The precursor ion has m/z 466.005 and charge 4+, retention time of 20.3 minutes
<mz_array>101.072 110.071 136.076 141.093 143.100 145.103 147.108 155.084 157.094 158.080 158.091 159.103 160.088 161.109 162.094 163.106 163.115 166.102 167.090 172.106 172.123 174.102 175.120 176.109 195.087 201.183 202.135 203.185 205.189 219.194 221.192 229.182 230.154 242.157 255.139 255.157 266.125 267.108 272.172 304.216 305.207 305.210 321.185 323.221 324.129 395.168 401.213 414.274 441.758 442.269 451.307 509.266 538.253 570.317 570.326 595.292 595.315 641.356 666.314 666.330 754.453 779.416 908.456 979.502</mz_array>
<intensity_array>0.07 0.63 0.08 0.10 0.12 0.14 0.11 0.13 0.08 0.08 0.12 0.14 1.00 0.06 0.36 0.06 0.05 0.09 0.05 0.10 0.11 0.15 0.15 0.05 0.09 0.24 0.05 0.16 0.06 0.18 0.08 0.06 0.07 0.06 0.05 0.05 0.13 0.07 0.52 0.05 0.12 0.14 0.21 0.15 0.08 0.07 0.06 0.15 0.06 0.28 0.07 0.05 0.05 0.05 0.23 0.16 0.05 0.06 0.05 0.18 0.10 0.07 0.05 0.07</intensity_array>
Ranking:
* (itraq8)-HQALQAEIAGHEPR, 0.99
Chemical formula: C73[13C]7H129N26[15N]O24
Share of listed intensity explained: 42%
Bonds covered: 12 of 13
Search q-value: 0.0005
Protein match: Spectrin alpha chain, non-erythrocytic 1 (Sptan1, P16546)
Protein's organism: Mus musculus
Observed mass: 1859.991 Da
Residues the ladder does not order: G10-H11
Annotation: imm(Q) at 101.072; imm(H) at 110.071; y1-NH3 at 158.091; y1 at 175.120; internal-AGH at 266.125; y2 at 272.172; cleaved tag at 305.210; b3^2 at 321.185; internal-GHE at 324.129; internal-AGHE at 395.168; y3 at 401.213; a1 at 414.274; b5^2 at 441.758; b1 at 442.269; b2 at 570.326; y5 at 595.292; b3 at 641.356; y6 at 666.330; b4 at 754.453; y7 at 779.416; y8 at 908.456; y9 at 979.502

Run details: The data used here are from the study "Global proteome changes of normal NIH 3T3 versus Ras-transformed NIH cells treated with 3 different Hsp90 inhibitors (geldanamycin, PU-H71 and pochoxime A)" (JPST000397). The sample under study is from Mus musculus. Recorded for this sample: material: cultured fibroblast cells; time: 24 h treatment; medium: DMEM with 10% fetal bovine serum; mixed in run: normal NIH-3T3 and Ras-transformed NIH-3T3 cells treated with vehicle (DMSO), geldanamycin, PU-H71 or pochoxime A. The sample was digested using trypsin. Spectra from TripleTOF 5600.